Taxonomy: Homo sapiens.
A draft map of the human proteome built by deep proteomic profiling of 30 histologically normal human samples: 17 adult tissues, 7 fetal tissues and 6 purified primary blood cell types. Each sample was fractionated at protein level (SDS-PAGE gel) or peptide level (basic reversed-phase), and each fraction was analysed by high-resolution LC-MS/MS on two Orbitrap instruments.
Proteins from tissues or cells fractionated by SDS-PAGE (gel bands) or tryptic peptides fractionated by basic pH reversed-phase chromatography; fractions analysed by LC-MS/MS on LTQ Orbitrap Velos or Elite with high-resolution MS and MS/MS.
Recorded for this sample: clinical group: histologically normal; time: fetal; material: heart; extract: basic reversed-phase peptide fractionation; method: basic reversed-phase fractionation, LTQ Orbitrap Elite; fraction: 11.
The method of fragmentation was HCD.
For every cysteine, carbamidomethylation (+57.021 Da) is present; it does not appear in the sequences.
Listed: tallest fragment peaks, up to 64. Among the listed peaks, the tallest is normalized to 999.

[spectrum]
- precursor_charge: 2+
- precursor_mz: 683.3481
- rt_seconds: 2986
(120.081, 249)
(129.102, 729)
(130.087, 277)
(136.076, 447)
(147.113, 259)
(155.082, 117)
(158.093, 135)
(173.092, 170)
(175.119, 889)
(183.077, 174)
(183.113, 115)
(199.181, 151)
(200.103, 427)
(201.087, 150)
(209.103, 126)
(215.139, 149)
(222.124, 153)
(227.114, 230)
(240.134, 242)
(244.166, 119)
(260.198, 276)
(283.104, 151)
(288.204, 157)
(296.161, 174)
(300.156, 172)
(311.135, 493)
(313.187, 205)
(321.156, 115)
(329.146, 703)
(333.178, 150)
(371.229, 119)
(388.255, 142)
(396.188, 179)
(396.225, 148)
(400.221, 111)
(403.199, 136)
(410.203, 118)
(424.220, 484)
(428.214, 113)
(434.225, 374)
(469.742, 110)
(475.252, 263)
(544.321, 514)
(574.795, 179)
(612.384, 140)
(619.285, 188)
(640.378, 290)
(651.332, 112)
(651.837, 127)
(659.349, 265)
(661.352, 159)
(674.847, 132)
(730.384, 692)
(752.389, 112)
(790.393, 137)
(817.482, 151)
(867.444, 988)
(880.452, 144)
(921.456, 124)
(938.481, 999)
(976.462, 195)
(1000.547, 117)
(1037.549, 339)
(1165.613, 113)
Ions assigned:
y1-NH3 158.093
a2 173.092
y1 175.119
b2-H2O 183.077
internal AQ 200.103
b2 201.087
internal AH 209.103
y2 288.204
b3-H2O 311.135
b3 329.146
a4 400.221
b4-H2O 410.203
b4 428.214
y7²⁺ 434.225
y8²⁺ 469.742
y4 544.321
y10-NH3²⁺ 574.795
b6-NH3 619.285
y5 659.349
y6 730.384
y7 867.444
y8-NH3 921.456
y8 938.481
y9 1037.549
y10 1165.613
Best hit: EAQVAHADQQLR, probability 99%
Modified residues: none; Chemical formula: C56H92N20O20; Calculated mass: 1364.6797 Da; Precursor error: +1.4 ppm; Bond coverage: 9 of 11; Source protein: Nuclear mitotic apparatus protein 1 (NUMA1, Q14980); Location: 1684-1695; Species: Homo sapiens; Neutral mass: 1364.682 Da